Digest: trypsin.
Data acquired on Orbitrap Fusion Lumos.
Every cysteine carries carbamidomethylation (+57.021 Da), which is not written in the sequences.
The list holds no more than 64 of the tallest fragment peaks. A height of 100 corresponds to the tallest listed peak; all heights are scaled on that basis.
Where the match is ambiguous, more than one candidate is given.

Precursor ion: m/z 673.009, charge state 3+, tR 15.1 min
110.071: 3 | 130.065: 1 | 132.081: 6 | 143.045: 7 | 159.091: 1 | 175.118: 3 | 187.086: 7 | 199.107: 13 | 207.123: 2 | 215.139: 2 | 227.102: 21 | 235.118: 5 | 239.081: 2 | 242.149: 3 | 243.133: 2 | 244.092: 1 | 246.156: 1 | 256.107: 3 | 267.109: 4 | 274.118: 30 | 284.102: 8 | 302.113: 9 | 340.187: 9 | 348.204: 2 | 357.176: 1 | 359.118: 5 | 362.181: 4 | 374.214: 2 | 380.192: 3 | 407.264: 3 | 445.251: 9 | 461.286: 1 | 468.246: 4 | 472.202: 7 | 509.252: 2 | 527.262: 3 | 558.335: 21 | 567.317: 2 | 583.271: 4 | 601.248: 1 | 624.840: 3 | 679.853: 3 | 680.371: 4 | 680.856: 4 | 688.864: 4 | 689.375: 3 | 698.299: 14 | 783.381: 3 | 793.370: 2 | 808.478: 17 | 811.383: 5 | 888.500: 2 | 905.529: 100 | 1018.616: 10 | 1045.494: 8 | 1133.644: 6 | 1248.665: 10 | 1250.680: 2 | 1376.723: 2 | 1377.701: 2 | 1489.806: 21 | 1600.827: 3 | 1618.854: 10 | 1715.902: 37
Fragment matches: 175.12 is y1 +R; 246.16 is y2 +A; 374.21 is y3 +Q; 445.25 is y4 +A; 558.34 is y5 +L; 808.48 is y7 +HI; 905.53 is y8 +P; 1018.62 is y9 +I; 1133.64 is y10 +D; 1248.67 is y11 +D; 624.84 is y11^2+; 1376.72 is y12 +Q; 688.86 is y12^2+; 1489.81 is y13 +L; 1618.85 is y14 +E; 1715.90 is y15 +P; 302.11 is b2 +DW; 888.50 is y8-NH3; 1600.83 is y14-H2O; 284.10 is b2-H2O; 274.12 is a2; 199.11 is int PE-CO; 207.12 is int PH-CO; 215.14 is int EL-CO; 227.10 is int PE; 235.12 is int PH; 242.15 is int LQ; 243.13 is int EL; 244.09 is int QD; 340.19 is int PEL; 348.20 is int IPH; 357.18 is int LQD; 359.12 is int QDD; 461.29 is int IPHI; 468.25 is int PELQ; 472.20 is int LQDD; 583.27 is int PELQD; 698.30 is int PELQDD; 110.07 is H immonium; 159.09 is W immonium
Candidate: DWPELQDDIPHILAQAR, very strong, 99%
Modifications: none
Molecular formula: C90H137N25O28
Monoisotopic mass: 2016.0065 Da
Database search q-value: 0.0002
Measured neutral mass: 2016.005 Da
Order not shown by the fragments: D1-W2, H11-I12